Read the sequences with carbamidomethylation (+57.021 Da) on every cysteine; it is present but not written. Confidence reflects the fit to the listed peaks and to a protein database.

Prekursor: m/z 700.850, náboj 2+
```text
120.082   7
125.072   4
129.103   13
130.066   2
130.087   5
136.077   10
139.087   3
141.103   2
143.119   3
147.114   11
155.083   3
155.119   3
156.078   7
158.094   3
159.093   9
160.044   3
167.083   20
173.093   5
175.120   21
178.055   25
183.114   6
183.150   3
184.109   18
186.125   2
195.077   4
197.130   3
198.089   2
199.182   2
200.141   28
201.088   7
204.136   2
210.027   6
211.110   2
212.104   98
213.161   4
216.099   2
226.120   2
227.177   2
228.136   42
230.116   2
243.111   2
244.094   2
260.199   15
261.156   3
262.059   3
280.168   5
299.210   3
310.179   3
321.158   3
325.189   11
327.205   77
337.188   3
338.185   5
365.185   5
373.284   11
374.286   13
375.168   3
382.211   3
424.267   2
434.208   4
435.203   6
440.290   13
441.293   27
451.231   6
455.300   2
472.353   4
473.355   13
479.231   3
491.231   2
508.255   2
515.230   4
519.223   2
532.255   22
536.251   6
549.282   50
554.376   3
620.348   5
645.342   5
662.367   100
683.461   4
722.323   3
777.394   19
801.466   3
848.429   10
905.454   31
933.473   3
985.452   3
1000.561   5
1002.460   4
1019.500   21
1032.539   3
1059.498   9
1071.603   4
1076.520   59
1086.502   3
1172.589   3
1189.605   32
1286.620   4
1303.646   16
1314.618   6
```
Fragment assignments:
mz,ion
175.120,y1
338.185,y2
549.282,y4
662.367,y5
777.394,y6
848.429,y7
905.454,y8
1019.500,y9
1076.520,y10
1189.605,y11
1303.646,y12
212.104,b2
325.189,b3
382.211,b4
158.094,y1-NH3
321.158,y2-NH3
435.203,y3-NH3
532.255,y4-NH3
645.342,y5-NH3
1059.498,y10-NH3
1286.620,y12-NH3
195.077,b2-NH3
365.185,b4-NH3
479.231,b5-NH3
536.251,b6-NH3
722.323,b8-NH3
184.109,a2
200.141,internal NL-CO
228.136,internal NL
243.111,internal NGA
244.094,internal GAD
375.168,internal PNY
136.077,imm. Y
Ranked matches:
1. PNLGNGADLPNYR - high, 99%
Modifications: none
Calculated monoisotopic mass: 1399.6844 Da
Protein match: Nuclear migration protein nudC (NUDC, Q9Y266)
Location: 161-173
Species: Homo sapiens
Residues whose order the peaks leave open: P10-N11

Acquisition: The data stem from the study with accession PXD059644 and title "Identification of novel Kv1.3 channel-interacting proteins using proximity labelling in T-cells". The sample was prepared from Homo sapiens. Sample details: strain: Jurkat clone E6-1; material: cells; medium: RPMI-1640 with 10% FBS. Proteins were proteolysed with trypsin. Spectra were acquired on Q Exactive. Peaks come from MaxQuant's processed lists, in which most multiply charged fragments are given as 1+.